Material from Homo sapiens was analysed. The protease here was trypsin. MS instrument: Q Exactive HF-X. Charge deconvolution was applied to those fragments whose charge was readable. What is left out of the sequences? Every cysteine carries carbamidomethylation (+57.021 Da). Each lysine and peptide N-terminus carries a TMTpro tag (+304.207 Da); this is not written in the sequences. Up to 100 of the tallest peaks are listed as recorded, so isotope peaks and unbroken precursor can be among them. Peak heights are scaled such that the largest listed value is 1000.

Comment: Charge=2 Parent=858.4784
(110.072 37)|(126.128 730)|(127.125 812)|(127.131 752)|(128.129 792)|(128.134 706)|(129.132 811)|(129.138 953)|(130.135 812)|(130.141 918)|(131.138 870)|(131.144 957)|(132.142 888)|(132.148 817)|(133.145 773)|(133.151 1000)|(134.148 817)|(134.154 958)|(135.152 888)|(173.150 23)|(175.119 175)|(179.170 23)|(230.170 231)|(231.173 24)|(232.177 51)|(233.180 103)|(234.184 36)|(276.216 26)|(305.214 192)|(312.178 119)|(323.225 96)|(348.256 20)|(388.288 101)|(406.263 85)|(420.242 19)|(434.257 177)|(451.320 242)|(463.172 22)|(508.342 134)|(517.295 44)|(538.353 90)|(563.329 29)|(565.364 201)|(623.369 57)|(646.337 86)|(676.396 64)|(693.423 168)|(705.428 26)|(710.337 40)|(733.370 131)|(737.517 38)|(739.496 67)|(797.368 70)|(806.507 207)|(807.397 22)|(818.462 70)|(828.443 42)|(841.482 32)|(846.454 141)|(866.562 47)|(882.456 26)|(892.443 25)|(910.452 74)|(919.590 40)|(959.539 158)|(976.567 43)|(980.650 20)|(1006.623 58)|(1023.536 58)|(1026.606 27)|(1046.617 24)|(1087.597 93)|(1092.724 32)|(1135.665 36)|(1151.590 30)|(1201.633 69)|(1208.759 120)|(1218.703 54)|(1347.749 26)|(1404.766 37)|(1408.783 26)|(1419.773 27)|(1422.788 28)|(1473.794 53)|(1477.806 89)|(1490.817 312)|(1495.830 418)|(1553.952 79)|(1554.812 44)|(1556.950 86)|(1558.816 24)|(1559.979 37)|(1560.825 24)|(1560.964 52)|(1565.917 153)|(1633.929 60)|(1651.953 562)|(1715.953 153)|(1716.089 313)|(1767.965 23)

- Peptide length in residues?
  9 residues long.

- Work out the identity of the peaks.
  - 451.320: y1
- 565.364: y2
- 693.423: y3
- 806.507: y4
- 919.590: y5
- 1006.623: y6
- 1135.665: y7
- 434.257: b1
- 710.337: b3
- 797.368: b4
- 910.452: b5
- 1023.536: b6
- 1151.590: b7
- 676.396: y3-NH3
- 1218.703: y8-CH4SO
- 517.295: b2-CH4SO
- 646.337: b3-CH4SO
- 733.370: b4-CH4SO
- 846.454: b5-CH4SO
- 892.443: b5-H2O
- 959.539: b6-CH4SO
- 1087.597: b7-CH4SO
- 1201.633: b8-CH4SO
- 406.263: a1
- 882.456: a5
- 1715.953: parent
- 305.214: whole tag
- 126.128: reporter
- 127.125: reporter
- 127.131: reporter
- 128.129: reporter
- 128.134: reporter
- 129.132: reporter
- 129.138: reporter
- 130.135: reporter
- 130.141: reporter
- 131.138: reporter
- 131.144: reporter
- 132.142: reporter
- 132.148: reporter
- 133.145: reporter
- 133.151: reporter
- 134.148: reporter
- 134.154: reporter
- 135.152: reporter

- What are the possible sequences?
  EM[Oxidation]ESILQNK
Confidence: 0.99